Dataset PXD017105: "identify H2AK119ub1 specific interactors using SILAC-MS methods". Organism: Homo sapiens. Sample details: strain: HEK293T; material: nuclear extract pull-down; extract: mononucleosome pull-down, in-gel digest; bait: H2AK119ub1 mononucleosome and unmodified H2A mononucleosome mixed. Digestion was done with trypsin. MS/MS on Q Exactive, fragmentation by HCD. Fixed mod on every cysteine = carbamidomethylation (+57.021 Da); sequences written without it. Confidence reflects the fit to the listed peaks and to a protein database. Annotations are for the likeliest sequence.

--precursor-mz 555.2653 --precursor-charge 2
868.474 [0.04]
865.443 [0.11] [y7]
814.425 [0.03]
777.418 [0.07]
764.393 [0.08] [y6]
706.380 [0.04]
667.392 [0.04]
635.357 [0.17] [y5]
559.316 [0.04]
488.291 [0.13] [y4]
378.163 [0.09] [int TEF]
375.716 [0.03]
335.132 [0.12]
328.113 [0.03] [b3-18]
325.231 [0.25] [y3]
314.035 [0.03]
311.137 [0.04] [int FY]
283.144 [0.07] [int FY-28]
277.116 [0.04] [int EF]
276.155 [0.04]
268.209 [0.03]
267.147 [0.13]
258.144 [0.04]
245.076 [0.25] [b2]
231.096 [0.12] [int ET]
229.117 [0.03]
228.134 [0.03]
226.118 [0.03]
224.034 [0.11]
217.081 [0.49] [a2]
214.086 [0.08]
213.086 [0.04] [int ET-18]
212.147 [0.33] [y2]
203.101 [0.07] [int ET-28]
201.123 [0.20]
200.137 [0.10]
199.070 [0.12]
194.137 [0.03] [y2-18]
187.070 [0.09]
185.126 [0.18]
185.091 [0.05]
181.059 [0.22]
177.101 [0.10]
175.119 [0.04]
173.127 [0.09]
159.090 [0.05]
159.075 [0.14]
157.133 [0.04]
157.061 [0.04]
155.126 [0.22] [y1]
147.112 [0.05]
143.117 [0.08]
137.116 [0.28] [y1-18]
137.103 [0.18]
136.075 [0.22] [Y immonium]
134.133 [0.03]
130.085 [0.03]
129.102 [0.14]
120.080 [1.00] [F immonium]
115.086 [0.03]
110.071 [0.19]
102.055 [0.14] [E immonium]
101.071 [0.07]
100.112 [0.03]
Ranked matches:
1. DETEFYLGK(+8.01) (confident, 99%)
PTMs: a heavy SILAC label on K9; Molecular formula: C44[13C]6H72N8[15N]2O18; Precursor error: -0.7 ppm; Matched intensity: 56%; Bonds covered: 7 of 8; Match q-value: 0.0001; Precursor neutral mass: 1108.516 Da; Order not shown by the fragments: D1-E2